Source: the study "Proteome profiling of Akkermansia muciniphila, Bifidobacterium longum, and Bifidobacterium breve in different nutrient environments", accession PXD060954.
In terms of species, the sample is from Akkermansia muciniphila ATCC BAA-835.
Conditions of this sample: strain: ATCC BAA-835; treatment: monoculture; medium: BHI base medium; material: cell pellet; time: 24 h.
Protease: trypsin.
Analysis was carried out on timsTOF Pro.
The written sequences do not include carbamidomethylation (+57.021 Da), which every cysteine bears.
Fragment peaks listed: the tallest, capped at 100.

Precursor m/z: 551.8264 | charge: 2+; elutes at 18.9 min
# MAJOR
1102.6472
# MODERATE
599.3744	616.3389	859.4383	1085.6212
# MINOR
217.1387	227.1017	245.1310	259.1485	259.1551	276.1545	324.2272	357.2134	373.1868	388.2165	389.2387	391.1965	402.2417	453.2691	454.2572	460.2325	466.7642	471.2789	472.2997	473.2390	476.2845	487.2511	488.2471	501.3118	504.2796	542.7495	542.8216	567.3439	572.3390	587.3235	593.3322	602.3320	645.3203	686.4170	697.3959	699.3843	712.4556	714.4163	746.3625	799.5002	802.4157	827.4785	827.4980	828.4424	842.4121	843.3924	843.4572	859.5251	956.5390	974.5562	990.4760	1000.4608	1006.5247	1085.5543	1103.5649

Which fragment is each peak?
y2	276.1545
y3	389.2387
y5	599.3744
y6	712.4556
y7	859.5251
y8	974.5562
b3	391.1965
b4	504.2796
b6	714.4163
b7	827.4980
b8	956.5390
b2-NH3	227.1017
b3-H2O	373.1868
b4-NH3	487.2511
b6-NH3	697.3959
a4	476.2845
a6	686.4170
a7	799.5002
p-H2O(2+)	542.8216
p	1102.6472
int LPL	324.2272
int PLLE	453.2691
int DFLP	473.2390

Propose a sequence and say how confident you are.
KDFLPLLEK (confident)

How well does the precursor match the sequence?
The m/z calculates to 551.8290, so the error is -4.7 ppm.

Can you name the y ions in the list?
y2, y3, y5, y6, y7 and y8.

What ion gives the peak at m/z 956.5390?
m/z 956.5390: b8, the first 8 residues (KDFLPLLE), charge 1+.